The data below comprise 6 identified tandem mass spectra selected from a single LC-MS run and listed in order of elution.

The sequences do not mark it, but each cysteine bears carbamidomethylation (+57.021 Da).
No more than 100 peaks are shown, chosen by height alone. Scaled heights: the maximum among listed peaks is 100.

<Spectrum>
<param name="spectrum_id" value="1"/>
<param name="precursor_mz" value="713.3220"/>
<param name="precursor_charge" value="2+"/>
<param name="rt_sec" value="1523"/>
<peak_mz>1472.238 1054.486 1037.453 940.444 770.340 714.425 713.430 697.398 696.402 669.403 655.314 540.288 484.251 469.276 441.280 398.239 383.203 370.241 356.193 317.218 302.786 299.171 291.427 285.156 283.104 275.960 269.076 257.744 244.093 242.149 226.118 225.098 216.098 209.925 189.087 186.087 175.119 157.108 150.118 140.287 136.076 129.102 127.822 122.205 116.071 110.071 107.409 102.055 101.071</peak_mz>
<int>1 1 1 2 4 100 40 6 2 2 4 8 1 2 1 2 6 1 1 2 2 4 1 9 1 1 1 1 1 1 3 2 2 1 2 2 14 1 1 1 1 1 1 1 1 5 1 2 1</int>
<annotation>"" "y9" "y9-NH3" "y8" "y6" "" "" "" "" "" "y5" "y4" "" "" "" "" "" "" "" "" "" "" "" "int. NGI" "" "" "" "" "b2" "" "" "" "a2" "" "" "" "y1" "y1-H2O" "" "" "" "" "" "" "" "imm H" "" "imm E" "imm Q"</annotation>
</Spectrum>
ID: NEQNGIDDHVER
Match probability: 0.99
Competing matches: none found
Calculated monoisotopic mass: 1424.6280 Da
Precursor mass error: +1.0 ppm

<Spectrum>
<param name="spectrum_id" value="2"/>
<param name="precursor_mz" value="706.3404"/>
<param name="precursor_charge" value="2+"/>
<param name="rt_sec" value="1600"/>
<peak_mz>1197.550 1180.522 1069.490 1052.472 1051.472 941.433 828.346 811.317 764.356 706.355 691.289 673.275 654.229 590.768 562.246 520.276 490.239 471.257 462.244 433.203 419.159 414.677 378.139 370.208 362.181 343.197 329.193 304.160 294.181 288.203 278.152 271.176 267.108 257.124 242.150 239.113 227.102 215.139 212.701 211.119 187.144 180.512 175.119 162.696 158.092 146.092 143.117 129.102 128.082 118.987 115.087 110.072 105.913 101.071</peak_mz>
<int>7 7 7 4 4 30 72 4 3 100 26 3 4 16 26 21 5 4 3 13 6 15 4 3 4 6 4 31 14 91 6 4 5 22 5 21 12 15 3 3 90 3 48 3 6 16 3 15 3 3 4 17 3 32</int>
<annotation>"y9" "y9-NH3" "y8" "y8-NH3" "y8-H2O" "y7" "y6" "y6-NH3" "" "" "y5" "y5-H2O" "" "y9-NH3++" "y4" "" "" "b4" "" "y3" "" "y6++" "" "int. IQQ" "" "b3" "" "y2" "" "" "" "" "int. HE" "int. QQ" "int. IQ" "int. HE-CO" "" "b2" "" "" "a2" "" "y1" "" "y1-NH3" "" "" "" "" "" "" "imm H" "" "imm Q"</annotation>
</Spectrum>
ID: TIQQIHEEEER
Match probability: 0.99
Competing matches: none found
Calculated monoisotopic mass: 1410.6739 Da
Precursor mass error: -5.4 ppm

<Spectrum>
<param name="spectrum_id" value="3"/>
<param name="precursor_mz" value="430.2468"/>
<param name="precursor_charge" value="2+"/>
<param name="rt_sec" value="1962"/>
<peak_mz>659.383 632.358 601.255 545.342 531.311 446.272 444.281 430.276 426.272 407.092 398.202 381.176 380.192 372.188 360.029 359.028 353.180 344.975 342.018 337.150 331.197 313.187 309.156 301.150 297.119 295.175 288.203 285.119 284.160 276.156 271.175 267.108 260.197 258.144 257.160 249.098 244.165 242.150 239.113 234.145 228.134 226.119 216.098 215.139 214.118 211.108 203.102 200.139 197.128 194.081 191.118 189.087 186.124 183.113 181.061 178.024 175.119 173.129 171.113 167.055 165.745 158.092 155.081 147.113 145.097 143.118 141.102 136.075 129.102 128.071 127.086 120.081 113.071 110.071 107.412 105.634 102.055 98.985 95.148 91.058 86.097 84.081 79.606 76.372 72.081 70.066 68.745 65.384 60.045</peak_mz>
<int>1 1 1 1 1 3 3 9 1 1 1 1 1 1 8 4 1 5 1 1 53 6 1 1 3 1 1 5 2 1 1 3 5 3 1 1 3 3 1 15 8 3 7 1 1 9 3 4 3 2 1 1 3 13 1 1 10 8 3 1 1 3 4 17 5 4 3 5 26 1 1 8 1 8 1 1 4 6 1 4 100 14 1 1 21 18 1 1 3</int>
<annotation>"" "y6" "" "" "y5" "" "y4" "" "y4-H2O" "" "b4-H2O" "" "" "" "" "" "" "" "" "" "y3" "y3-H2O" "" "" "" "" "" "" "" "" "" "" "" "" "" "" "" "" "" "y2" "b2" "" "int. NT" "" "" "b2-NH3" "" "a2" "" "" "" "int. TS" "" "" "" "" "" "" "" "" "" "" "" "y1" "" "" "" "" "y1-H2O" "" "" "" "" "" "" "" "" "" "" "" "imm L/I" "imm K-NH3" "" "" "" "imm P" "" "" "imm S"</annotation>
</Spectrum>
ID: LNTSLPSK
Match probability: 0.98
Competing matches: none found
Calculated monoisotopic mass: 858.4811 Da
Precursor mass error: -2.4 ppm

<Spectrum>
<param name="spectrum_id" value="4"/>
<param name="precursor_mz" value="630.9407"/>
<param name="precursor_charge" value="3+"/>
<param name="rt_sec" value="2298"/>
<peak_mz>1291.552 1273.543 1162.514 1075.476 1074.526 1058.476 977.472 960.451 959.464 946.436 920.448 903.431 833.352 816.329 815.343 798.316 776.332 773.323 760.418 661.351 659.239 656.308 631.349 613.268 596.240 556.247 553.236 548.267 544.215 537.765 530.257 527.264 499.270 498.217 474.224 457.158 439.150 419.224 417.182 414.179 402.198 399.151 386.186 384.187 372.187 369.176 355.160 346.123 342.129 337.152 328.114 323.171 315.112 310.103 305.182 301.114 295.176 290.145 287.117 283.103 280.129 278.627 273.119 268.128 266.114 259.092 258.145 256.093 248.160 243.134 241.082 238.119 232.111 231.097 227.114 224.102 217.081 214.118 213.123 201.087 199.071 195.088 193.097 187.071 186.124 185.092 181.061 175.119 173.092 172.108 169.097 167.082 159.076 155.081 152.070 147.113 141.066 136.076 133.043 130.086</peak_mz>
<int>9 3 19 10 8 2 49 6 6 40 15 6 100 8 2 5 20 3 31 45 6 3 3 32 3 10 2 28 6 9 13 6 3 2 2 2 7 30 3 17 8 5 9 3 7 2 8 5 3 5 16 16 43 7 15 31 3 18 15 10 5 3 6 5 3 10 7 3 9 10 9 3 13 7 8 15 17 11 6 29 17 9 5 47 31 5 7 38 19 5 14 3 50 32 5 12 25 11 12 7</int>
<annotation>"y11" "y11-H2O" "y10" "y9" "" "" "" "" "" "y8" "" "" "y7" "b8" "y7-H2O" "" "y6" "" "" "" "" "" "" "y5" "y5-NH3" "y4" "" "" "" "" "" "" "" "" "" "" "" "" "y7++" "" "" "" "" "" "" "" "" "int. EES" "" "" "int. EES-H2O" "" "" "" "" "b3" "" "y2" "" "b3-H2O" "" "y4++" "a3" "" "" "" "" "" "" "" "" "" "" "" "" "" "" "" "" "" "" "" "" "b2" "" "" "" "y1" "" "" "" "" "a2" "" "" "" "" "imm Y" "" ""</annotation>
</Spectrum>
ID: GENVAEESEIGYGHEDR
Match probability: 0.99
Competing matches: none found
Calculated monoisotopic mass: 1889.8028 Da
Precursor mass error: -1.3 ppm

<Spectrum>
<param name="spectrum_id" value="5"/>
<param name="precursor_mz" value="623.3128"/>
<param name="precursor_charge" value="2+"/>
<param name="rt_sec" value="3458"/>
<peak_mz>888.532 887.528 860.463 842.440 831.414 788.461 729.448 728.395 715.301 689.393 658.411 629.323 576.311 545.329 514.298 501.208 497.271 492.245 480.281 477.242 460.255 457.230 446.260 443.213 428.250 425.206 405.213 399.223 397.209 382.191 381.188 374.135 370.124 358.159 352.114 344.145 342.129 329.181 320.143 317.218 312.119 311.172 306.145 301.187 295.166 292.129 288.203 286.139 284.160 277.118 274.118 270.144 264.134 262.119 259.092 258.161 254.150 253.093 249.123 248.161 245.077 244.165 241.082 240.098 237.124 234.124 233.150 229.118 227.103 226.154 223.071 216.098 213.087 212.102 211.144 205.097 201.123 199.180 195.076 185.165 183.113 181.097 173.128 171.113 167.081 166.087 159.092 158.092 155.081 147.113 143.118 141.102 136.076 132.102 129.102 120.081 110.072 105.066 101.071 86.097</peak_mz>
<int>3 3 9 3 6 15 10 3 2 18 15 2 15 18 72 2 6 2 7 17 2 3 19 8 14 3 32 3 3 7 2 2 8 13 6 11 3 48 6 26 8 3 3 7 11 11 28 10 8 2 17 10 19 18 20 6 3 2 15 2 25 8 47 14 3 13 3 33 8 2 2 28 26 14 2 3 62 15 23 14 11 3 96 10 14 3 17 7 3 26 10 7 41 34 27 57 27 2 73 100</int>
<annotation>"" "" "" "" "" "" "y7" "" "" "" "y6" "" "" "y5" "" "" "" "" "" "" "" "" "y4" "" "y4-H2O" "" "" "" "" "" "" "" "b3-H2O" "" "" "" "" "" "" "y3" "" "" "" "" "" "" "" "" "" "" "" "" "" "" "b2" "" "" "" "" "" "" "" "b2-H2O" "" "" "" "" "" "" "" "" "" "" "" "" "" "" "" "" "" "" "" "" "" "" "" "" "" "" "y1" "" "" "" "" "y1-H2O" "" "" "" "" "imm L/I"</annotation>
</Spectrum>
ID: EEEEALVEGLK
Match probability: 0.99
Competing matches: none found
Calculated monoisotopic mass: 1244.6136 Da
Precursor mass error: -2.1 ppm

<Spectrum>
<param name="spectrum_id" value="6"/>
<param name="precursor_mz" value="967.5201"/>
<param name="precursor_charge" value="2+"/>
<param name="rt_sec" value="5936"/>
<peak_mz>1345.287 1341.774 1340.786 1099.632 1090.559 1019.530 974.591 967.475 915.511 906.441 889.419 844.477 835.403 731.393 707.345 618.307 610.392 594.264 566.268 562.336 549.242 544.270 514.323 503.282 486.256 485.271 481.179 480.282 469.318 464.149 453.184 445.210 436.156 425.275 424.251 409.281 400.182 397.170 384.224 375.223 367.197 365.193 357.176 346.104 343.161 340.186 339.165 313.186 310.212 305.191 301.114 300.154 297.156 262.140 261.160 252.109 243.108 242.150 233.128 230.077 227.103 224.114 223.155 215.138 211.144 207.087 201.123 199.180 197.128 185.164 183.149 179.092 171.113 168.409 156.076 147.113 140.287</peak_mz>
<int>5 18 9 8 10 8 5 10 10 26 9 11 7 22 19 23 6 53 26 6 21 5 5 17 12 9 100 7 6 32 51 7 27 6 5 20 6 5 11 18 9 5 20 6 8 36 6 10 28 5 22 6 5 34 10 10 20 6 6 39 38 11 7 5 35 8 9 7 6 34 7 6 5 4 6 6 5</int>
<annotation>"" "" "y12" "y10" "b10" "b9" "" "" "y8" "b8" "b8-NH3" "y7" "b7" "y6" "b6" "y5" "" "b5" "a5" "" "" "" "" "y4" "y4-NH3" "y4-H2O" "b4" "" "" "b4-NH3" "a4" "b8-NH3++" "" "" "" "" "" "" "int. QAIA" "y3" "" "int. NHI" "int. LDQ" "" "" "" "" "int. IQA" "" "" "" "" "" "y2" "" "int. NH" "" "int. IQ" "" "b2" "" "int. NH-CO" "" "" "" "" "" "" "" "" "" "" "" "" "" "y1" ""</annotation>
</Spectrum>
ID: NDNHIIQAIALLDQLDK
Match probability: 0.99
Competing matches: none found
Calculated monoisotopic mass: 1933.0269 Da
Precursor mass error: -0.6 ppm

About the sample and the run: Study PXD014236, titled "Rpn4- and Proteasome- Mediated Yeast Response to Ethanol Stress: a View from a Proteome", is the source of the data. The sample was prepared from Saccharomyces cerevisiae. Baker's yeast strains (wild type, RPN4 deletion, and reduced-proteasome PRE1 promoter mutant) were exposed briefly to ethanol. The proteomes were compared to see how the ubiquitin-proteasome system and Rpn4 shape the ethanol stress response. Conditions of this sample: medium: YPD. Proteolysis: trypsin. The data come from Q Exactive HF.